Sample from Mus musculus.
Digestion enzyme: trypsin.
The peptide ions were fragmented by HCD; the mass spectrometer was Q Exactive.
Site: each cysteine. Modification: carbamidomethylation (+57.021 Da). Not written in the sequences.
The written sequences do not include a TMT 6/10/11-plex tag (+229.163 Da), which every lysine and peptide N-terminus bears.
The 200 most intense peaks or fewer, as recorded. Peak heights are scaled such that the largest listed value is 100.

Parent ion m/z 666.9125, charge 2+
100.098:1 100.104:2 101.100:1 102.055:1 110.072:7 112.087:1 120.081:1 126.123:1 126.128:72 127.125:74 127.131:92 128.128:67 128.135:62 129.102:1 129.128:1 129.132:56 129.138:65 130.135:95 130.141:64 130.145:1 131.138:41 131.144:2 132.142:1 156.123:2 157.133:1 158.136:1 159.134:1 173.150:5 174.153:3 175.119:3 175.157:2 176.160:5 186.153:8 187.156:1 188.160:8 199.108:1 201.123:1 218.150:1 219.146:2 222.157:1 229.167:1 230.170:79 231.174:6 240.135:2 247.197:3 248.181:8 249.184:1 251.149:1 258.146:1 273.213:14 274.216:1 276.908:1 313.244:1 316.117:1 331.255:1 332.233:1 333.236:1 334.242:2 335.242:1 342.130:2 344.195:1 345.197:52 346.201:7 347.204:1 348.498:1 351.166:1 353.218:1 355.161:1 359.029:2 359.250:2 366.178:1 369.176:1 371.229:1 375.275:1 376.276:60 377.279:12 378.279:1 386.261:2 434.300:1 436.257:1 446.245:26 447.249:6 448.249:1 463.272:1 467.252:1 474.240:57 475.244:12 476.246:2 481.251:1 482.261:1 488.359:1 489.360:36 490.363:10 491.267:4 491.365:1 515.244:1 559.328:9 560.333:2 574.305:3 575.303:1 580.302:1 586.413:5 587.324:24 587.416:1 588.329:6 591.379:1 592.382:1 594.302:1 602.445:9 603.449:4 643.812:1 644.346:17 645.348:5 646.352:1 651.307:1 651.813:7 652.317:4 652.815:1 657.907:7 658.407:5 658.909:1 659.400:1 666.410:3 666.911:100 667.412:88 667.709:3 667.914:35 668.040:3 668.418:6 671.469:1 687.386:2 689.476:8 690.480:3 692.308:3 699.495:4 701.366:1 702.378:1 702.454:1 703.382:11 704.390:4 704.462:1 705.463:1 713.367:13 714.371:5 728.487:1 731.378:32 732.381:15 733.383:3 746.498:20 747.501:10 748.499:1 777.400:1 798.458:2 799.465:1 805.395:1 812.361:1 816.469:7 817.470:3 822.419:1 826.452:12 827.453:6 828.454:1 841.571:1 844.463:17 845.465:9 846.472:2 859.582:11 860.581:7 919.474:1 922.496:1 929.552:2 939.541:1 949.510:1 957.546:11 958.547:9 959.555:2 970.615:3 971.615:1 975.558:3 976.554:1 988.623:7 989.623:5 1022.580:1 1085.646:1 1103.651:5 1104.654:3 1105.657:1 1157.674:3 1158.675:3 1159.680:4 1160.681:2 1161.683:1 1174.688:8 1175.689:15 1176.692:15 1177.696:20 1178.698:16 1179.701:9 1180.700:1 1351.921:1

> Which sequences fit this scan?
DELGSILK [confident]

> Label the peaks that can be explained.
666.911 is p++, 130.135 is tag reporter, 127.131 is tag reporter, 667.412 is p++ iso1, 230.170 is tag ion, 127.125 is tag reporter, 126.128 is tag reporter, 128.128 is tag reporter, 129.138 is tag reporter, 130.141 is tag reporter, 128.135 is tag reporter, 376.276 is y1, 474.240 is b2, 129.132 is tag reporter, 345.197 is b1, 131.138 is tag reporter, 489.360 is y2, 667.914 is p++ iso2, 731.378 is b5, 446.245 is a2, 587.324 is b3, 746.498 is y5, 844.463 is b6, 644.346 is b4, 732.381 is b5 iso1, 713.367 is b5-H2O, 826.452 is b6-H2O, 377.279 is y1 iso1, 475.244 is b2 iso1, 703.382 is a5, 859.582 is y6, 957.546 is b7, 747.501 is y5 iso1, 490.363 is y2 iso1, 958.547 is b7 iso1, 559.328 is a3, 845.465 is b6 iso1, 602.445 is y3, 689.476 is y4, 988.623 is y7, 657.907 is p-H2O++, 816.469 is a6, 346.201 is b1 iso1, 860.581 is y6 iso1, 231.174 is tag ion iso1, 447.249 is a2 iso1, 827.453 is b6-H2O iso1, 668.418 is p++ iso3, 588.329 is b3 iso1, 714.371 is b5-H2O iso1, 658.407 is p-H2O++ iso1, 989.623 is y7 iso1, 645.348 is b4 iso1, 603.449 is y3 iso1, 704.390 is a5 iso1, 690.480 is y4 iso1, 970.615 is y7-H2O, 817.470 is a6 iso1, 733.383 is b5 iso2, 240.135 is int. LGS-H2O, 359.250 is y1-NH3, 929.552 is a7, 476.246 is b2 iso2, 846.472 is b6 iso2, 959.555 is b7 iso2, 131.144 is tag reporter, 560.333 is a3 iso1, 130.145 is tag reporter, 491.365 is y2 iso2, 201.123 is int. SI, 129.128 is tag reporter, 728.487 is y5-H2O, 671.469 is y4-H2O, 126.123 is tag reporter, 971.615 is y7-H2O iso1, 102.055 is E immonium, 258.146 is int. LGS, 646.352 is b4 iso2, 132.142 is tag reporter iso1, 658.909 is p-H2O++ iso2, 448.249 is a2 iso2, 939.541 is b7-H2O, 828.454 is b6-H2O iso2, 841.571 is y6-H2O, 347.204 is b1 iso2, 748.499 is y5 iso2, 371.229 is int. LGSI, 378.279 is y1 iso2

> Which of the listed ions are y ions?
y1, y2, y3, y4, y5, y6 and y7.